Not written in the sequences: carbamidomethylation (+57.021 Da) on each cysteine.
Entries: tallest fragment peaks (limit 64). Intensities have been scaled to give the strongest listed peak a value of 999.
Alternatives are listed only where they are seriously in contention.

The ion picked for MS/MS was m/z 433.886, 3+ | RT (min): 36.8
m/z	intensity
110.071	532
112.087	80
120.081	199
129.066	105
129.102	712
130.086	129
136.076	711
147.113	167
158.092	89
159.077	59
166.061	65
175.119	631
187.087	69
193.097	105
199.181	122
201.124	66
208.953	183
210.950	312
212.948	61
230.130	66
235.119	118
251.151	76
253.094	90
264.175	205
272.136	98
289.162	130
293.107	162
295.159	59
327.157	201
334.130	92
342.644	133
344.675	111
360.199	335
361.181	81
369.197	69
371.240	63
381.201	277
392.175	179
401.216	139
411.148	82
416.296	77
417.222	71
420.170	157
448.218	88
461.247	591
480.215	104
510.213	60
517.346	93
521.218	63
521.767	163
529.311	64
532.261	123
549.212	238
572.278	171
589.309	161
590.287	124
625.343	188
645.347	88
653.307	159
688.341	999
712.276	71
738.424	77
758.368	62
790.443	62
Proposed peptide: AWHDASDTIRK, near certain, 99%
Order not shown by the fragments: A1-W2, H3-D4, A5-D7, I9-R10
Assignments:
y(1) 147.11
y(3) 416.30
y(4) 517.35
y(7) 790.44
y(9) 2+ 521.77
b(4) 510.21
y(1)-H2O 129.10
y(1)-NH3 130.09
a(2) 230.13
imm(H) 110.07
imm(R-NH3) 112.09

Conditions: Proteolytic enzyme: trypsin. Fragment spectra were generated by HCD and measured on Orbitrap Exploris 480.